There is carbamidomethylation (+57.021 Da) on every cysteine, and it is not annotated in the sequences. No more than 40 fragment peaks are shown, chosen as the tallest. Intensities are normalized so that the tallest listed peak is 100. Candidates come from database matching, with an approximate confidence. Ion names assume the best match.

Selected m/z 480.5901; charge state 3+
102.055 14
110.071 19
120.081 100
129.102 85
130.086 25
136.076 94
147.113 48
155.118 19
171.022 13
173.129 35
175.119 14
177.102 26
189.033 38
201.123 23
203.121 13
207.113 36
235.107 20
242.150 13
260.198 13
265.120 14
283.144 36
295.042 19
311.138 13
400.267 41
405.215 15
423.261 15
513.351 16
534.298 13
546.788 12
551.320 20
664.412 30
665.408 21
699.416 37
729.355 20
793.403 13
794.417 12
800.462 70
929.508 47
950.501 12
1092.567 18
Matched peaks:
y1	147.113
y3	400.267
y4	513.351
y6	699.416
y7	800.462
y8	929.508
y9	1092.567
y9++	546.788
b2	201.123
y1-H2O	129.102
y1-NH3	130.086
a2	173.129
internal-SF-CO	207.113
internal-SF	235.107
internal-FY-CO	283.144
internal-FY	311.138
imm(E)	102.055
imm(F)	120.081
imm(Y)	136.076
Candidates:
1. LSFYETGEIPRK: almost certain
Mods: none
Calculated monoisotopic mass: 1438.7456 Da
Intensity explained: 67%
Bonds covered: 8 of 11
Protein: Nucleolar protein 56 (NOP56, O00567)
Organism: Homo sapiens

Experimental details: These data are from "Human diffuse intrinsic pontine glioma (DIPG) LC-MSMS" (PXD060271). Sample organism: Homo sapiens. Conditions of this sample: material: cells; extract: anti-Flag immunoprecipitation. For digestion, trypsin was used. The fragmentation method was HCD, and the measurements were made on Q Exactive HF.